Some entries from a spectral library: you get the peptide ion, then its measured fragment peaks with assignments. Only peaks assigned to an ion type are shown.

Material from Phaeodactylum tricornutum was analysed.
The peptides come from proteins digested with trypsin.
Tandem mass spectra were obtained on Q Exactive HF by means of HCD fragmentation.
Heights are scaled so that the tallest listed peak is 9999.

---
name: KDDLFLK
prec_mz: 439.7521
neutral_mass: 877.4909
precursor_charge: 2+
peak_mz: [120.081, 129.102, 130.086, 147.113, 226.118, 260.196, 619.304, 750.401]
intensity: [9999, 6313, 2041, 3610, 601, 1902, 345, 567]
assignment: ["imm(F)", "y1-H2O", "y1-NH3", "y1", "b2-H2O", "y2", "b5", "y6"]
Conf.: probable, 85%

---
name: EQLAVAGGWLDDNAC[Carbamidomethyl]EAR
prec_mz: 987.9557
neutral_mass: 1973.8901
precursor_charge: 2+
peak_mz: [129.065, 175.119, 185.128, 240.098, 241.080, 246.155, 258.107, 353.182, 371.189, 424.220, 720.307, 835.333, 1063.441, 1363.559, 1434.587]
intensity: [1820, 5878, 2173, 7426, 2092, 3205, 7836, 9638, 3017, 5834, 9999, 2413, 2256, 7211, 7236]
assignment: ["internal AG", "y1", "internal LA", "b2-H2O", "b2-NH3", "y2", "b2", "b3-H2O", "b3", "b4-H2O", "y6", "y7", "y9", "y12", "y13"]
Conf.: secure, 99%

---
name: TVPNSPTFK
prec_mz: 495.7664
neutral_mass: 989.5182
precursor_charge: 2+
peak_mz: [120.081, 129.102, 130.086, 147.113, 173.128, 183.112, 201.123, 294.181, 299.136, 387.197, 395.705, 474.275, 492.281, 579.313, 676.323, 693.354, 790.408]
intensity: [2788, 6884, 2815, 4255, 9999, 527, 1848, 567, 792, 693, 1004, 475, 2212, 1695, 560, 2118, 2822]
assignment: ["imm(F)", "y1-H2O", "y1-NH3", "y1", "a2", "b2-H2O", "b2", "y2", "internal PNS", "y7-NH3^2", "y7^2", "y4-H2O", "y4", "y5", "y6-NH3", "y6", "y7"]
Conf.: secure, 99%